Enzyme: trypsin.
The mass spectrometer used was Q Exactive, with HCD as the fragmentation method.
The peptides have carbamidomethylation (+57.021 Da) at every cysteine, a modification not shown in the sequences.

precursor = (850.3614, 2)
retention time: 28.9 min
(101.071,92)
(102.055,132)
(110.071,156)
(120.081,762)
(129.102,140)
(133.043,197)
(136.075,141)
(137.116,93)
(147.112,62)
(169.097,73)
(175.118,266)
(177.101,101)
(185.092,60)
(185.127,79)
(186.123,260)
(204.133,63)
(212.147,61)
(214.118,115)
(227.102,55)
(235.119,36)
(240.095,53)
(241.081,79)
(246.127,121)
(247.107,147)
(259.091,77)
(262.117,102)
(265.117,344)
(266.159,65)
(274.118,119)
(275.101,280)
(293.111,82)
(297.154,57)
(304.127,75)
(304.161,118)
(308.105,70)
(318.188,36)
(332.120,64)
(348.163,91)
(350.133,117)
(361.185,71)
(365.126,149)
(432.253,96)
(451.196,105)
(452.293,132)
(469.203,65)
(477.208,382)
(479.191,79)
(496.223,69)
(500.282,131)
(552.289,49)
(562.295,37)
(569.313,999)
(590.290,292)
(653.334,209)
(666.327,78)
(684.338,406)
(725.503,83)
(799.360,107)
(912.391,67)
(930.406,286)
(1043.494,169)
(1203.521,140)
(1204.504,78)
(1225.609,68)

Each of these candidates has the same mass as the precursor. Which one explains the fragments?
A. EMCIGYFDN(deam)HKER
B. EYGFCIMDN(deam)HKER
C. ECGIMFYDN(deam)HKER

B. Count of matched b and y ions: 6 for A, 11 for B and 6 for C.

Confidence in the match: very strong, 99%
Assigned peaks: 102.06 (a1), 110.07 (immonium H), 120.08 (immonium F), 133.04 (immonium C(cam)), 136.08 (immonium Y), 175.12 (y1), 246.13 (CI-CO internal), 265.12 (a2), 266.16 (HK internal), 274.12 (CI internal), 275.10 (b2-H2O), 293.11 (b2), 304.16 (y2), 308.11 (FC internal), 332.12 (b3-H2O), 350.13 (b3), 365.13 (GFC internal), 432.25 (y3), 479.19 (b4-H2O), 552.29 (y4-NH3), 569.31 (y4), 666.33 (y5-H2O), 684.34 (y5), 799.36 (y6), 912.39 (y7-H2O), 930.41 (y7), 1043.49 (y8), 1203.52 (y9)